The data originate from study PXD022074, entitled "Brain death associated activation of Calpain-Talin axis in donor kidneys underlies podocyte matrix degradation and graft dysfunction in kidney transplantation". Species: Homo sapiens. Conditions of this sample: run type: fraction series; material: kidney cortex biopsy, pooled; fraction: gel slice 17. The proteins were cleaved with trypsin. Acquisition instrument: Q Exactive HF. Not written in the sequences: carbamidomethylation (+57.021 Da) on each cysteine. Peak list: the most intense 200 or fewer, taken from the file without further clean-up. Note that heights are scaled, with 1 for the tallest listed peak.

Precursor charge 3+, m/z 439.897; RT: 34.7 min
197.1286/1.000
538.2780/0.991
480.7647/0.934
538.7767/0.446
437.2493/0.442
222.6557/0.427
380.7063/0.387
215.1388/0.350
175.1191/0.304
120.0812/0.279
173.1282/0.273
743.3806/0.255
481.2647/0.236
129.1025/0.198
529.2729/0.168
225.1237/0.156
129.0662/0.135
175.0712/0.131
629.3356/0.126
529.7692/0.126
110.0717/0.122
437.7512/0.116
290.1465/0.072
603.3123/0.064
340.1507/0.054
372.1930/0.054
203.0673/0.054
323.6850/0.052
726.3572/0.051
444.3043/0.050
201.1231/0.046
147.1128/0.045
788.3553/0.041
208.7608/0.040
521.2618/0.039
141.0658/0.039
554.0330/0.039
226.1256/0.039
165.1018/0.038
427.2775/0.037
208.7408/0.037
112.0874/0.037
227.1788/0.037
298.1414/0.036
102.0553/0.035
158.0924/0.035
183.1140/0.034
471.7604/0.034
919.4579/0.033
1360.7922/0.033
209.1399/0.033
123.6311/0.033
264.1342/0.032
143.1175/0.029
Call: ELDSLNSDRLR (confidence 0.99)
Modified residues: none; Monoisotopic mass: 1316.6684 Da; Bond coverage: 7 of 10; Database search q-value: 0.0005; Protein match: D-beta-hydroxybutyrate dehydrogenase, mitochondrial (BDH1, Q02338); Residues: 98-108; Organism: Homo sapiens
Ions assigned: 102.0553 a1 | 112.0874 immonium R-NH3 | 158.0924 y1-NH3 | 173.1282 int(SL-CO) | 175.0712 int(DS-CO) | 175.1191 y1 | 183.1140 int(SL-H2O) | 201.1231 int(SL) | 203.0673 int(DS) | 215.1388 a2 | 222.6557 y3^2 | 225.1237 b2-H2O | 226.1256 b2-H2O iso1 | 323.6850 y5^2 | 340.1507 b3-H2O | 372.1930 y6-NH3^2 | 380.7063 y6^2 | 427.2775 y3-NH3 | 437.2493 y7^2 | 437.7512 y7^2 iso1 | 444.3043 y3 | 471.7604 y8-H2O^2 | 480.7647 y8^2 | 481.2647 y8^2 iso1 | 529.2729 y9-H2O^2 | 538.2780 y9^2 | 538.7767 y9^2 iso1 | 629.3356 y5-NH3 | 743.3806 y6-NH3